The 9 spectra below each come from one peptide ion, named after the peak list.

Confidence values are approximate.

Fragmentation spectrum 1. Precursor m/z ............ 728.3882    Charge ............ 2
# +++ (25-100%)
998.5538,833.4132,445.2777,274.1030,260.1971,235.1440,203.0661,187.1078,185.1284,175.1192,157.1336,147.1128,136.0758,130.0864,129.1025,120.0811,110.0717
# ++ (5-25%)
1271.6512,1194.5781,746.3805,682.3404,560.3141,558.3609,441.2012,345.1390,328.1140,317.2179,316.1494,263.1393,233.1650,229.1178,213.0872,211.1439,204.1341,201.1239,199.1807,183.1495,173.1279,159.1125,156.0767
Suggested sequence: ALSDAPN(deam)DLLGALGK
Certainty: fairly high
Runners-up: none
Calculated monoisotopic mass: 1454.7617 Da
Matched intensity: 49%
Matched peaks:
| m/z | ion |
|---|---|
| 147.11 | y(1) |
| 204.13 | y(2) |
| 317.22 | y(3) |
| 445.28 | y(5) |
| 558.36 | y(6) |
| 998.55 | y(10) |
| 1271.65 | y(13) |
| 185.13 | b(2) |
| 129.10 | y(1)-H2O |
| 130.09 | y(1)-NH3 |
| 187.11 | y(2)-NH3 |
| 157.13 | a(2) |
| 274.10 | int. SDA |
| 316.15 | int. LSD |
| 328.11 | int. PN(deam)D |
| 441.20 | int. PN(deam)DL |

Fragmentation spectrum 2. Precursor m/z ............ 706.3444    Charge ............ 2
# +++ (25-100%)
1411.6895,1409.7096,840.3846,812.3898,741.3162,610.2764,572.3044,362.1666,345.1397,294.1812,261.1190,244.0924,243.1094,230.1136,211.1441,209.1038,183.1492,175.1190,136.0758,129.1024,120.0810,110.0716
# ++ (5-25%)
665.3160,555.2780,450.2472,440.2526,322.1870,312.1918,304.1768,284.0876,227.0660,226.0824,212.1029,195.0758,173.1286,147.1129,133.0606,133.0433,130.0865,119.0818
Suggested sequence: HAIQC(cam)MVPITQN
Certainty: high
Runners-up: none
Calculated monoisotopic mass: 1410.6748 Da
Matched intensity: 74%
Organism: Spodoptera frugiperda
Matched peaks:
| m/z | ion |
|---|---|
| 133.06 | y(1) |
| 261.12 | y(2) |
| 362.17 | y(3) |
| 572.30 | y(5) |
| 209.10 | b(2) |
| 322.19 | b(3) |
| 450.25 | b(4) |
| 610.28 | b(5) |
| 741.32 | b(6) |
| 840.38 | b(7) |
| 243.11 | y(2)-H2O |
| 244.09 | y(2)-NH3 |
| 345.14 | y(3)-NH3 |
| 555.28 | y(5)-NH3 |
| 304.18 | b(3)-H2O |
| 812.39 | a(7) |
| 1411.69 | p |
| 183.15 | int. PI-CO |
| 211.14 | int. PI |
| 212.10 | int. TQ-H2O |
| 230.11 | int. TQ |
| 294.18 | int. PIT-H2O |
| 312.19 | int. PIT |
| 440.25 | int. PITQ |
| 110.07 | Imm-H |
| 133.04 | Imm-C(cam) |

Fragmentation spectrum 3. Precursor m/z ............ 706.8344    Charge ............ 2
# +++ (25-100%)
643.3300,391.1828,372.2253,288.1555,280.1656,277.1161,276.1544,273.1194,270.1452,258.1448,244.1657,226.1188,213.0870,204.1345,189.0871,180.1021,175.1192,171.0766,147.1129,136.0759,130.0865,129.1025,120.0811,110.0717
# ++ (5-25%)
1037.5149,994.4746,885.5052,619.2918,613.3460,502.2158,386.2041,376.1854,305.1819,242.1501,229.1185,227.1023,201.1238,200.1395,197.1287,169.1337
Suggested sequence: STVMFEVVEN(deam)EK
Certainty: high
Runners-up: none
Calculated monoisotopic mass: 1411.6541 Da
Matched intensity: 52%
Matched peaks:
| m/z | ion |
|---|---|
| 147.11 | y(1) |
| 276.15 | y(2) |
| 391.18 | y(3) |
| 619.29 | y(5) |
| 994.47 | y(8) |
| 189.09 | b(2) |
| 288.16 | b(3) |
| 129.10 | y(1)-H2O |
| 130.09 | y(1)-NH3 |
| 258.14 | y(2)-H2O |
| 502.22 | y(4)-H2O |
| 171.08 | b(2)-H2O |
| 270.15 | b(3)-H2O |
| 201.12 | int. TV |
| 229.12 | int. EV |
| 277.12 | int. FE |
| 376.19 | int. FEV |
| 120.08 | Imm-F |

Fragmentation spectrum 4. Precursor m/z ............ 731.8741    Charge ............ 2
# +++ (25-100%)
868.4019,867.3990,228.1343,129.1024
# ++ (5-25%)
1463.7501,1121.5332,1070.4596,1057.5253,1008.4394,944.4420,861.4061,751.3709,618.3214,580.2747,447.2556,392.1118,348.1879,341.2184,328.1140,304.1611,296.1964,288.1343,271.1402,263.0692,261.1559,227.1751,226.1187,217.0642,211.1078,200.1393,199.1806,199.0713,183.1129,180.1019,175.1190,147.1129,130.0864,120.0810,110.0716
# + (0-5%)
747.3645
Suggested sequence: LNILM(ox)NEGNVSNK at M+1
Certainty: high
Runners-up: none
Calculated monoisotopic mass: 1460.7293 Da
Matched intensity: 57%
Matched peaks:
| m/z | ion |
|---|---|
| 147.11 | y(1) |
| 261.16 | y(2) |
| 348.19 | y(3) |
| 447.26 | y(4) |
| 618.32 | y(6) |
| 747.36 | y(7) |
| 861.41 | y(8) |
| 1008.44 | y(9) |
| 1121.53 | y(10) |
| 228.13 | b(2) |
| 341.22 | b(3) |
| 129.10 | y(1)-H2O |
| 130.09 | y(1)-NH3 |
| 944.44 | y(9)-CH4SO |
| 1057.53 | y(10)-CH4SO |
| 211.11 | b(2)-NH3 |
| 200.14 | a(2) |
| 199.18 | int. IL-CO |
| 227.18 | int. IL |
| 271.14 | int. GNV |

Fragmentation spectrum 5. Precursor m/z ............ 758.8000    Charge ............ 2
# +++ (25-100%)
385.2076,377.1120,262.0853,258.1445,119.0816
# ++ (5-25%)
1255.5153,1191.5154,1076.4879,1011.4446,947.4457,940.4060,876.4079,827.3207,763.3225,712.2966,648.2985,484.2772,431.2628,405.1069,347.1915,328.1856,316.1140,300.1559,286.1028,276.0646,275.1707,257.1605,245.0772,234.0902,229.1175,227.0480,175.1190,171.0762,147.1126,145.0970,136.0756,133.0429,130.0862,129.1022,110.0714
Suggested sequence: TC(cam)DEALDW(diox)M(ox)AEK
Certainty: fairly high
Runners-up: none
Calculated monoisotopic mass: 1515.5858 Da
Matched intensity: 53%
Matched peaks:
| m/z | ion |
|---|---|
| 147.11 | y(1) |
| 347.19 | y(3) |
| 712.30 | y(5) |
| 827.32 | y(6) |
| 940.41 | y(7) |
| 1011.44 | y(8) |
| 1255.52 | y(10) |
| 262.09 | b(2) |
| 377.11 | b(3) |
| 129.10 | y(1)-H2O |
| 130.09 | y(1)-NH3 |
| 258.14 | y(2)-H2O |
| 648.30 | y(5)-CH4SO |
| 763.32 | y(6)-CH4SO |
| 876.41 | y(7)-CH4SO |
| 947.45 | y(8)-CH4SO |
| 1076.49 | y(9)-CH4SO |
| 1191.52 | y(10)-CH4SO |
| 234.09 | a(2) |
| 300.16 | int. ALD |
| 316.11 | int. DEA |
| 405.11 | int. C(cam)DE |
| 133.04 | Imm-C(cam) |

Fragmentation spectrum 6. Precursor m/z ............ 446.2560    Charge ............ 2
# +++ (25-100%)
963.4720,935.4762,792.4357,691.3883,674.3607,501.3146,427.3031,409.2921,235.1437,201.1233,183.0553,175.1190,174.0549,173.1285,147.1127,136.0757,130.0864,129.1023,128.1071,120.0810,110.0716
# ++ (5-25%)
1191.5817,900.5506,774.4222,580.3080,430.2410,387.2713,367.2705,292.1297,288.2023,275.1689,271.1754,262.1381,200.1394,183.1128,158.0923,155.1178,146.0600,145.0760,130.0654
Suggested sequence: VTW(kyn)NVIR
Certainty: fairly high
Runners-up: none
Calculated monoisotopic mass: 890.4974 Da
Matched intensity: 39%
Matched peaks:
| m/z | ion |
|---|---|
| 175.12 | y(1) |
| 288.20 | y(2) |
| 387.27 | y(3) |
| 501.31 | y(4) |
| 691.39 | y(5) |
| 792.44 | y(6) |
| 201.12 | b(2) |
| 158.09 | y(1)-NH3 |
| 271.18 | y(2)-NH3 |
| 674.36 | y(5)-NH3 |
| 774.42 | y(6)-H2O |
| 183.11 | b(2)-H2O |
| 173.13 | a(2) |

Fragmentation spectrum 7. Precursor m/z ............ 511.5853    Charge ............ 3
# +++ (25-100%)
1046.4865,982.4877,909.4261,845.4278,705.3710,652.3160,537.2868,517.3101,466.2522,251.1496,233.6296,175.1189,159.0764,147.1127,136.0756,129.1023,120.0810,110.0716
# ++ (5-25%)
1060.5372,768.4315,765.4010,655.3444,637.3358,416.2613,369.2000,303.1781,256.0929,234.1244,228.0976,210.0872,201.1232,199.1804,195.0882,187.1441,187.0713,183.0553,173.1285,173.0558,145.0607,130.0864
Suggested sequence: DGTVLHGM(ox)GMTLQR at M+1
Certainty: high
Runners-up: none
Calculated monoisotopic mass: 1530.7283 Da
Matched intensity: 39%
Matched peaks:
| m/z | ion |
|---|---|
| 175.12 | y(1) |
| 303.18 | y(2) |
| 416.26 | y(3) |
| 517.31 | y(4) |
| 705.37 | y(6) |
| 909.43 | y(8) |
| 1046.49 | y(9) |
| 173.06 | b(2) |
| 845.43 | y(8)-CH4SO |
| 982.49 | y(9)-CH4SO |
| 256.09 | b(3)-H2O |
| 145.06 | a(2) |
| 110.07 | Imm-H |

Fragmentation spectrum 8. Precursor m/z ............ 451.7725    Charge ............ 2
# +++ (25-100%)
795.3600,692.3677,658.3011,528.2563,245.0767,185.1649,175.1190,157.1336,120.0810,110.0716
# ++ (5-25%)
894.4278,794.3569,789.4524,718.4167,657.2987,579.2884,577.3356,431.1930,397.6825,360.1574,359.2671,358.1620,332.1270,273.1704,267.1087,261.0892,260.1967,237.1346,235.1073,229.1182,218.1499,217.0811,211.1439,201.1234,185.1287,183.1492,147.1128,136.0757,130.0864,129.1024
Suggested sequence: LAEMVVLK
Certainty: high
Runners-up: none
Calculated monoisotopic mass: 901.5307 Da
Matched intensity: 19%
Matched peaks:
| m/z | ion |
|---|---|
| 147.11 | y(1) |
| 260.20 | y(2) |
| 359.27 | y(3) |
| 718.42 | y(6) |
| 789.45 | y(7) |
| 185.13 | b(2) |
| 129.10 | y(1)-H2O |
| 130.09 | y(1)-NH3 |
| 157.13 | a(2) |

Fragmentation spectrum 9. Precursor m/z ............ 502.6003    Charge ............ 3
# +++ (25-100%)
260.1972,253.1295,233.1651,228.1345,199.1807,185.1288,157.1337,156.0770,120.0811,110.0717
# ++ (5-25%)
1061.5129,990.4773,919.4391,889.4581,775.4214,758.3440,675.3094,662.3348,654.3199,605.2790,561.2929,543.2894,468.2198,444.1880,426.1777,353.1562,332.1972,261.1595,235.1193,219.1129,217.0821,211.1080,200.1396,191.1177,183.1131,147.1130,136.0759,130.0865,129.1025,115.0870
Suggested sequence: LAFLAANSLHSQPH
Certainty: high
Runners-up: none
Calculated monoisotopic mass: 1504.7787 Da
Matched intensity: 58%
Matched peaks:
| m/z | ion |
|---|---|
| 156.08 | y(1) |
| 253.13 | y(2) |
| 468.22 | y(4) |
| 605.28 | y(5) |
| 919.44 | y(8) |
| 990.48 | y(9) |
| 1061.51 | y(10) |
| 185.13 | b(2) |
| 332.20 | b(3) |
| 235.12 | y(2)-H2O |
| 157.13 | a(2) |
| 191.12 | int. AF-CO |
| 219.11 | int. AF |
| 233.17 | int. FL-CO |
| 261.16 | int. FL |
| 353.16 | int. HSQ |
| 110.07 | Imm-H |
| 120.08 | Imm-F |

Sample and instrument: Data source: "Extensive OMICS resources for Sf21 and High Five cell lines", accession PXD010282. The study's record names Spodoptera frugiperda and Trichoplusia ni. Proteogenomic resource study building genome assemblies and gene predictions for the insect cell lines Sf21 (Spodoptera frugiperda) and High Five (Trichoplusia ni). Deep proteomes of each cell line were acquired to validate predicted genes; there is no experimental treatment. The digestion used trypsin. Peaks come from MaxQuant's processed lists, in which most multiply charged fragments are given as 1+.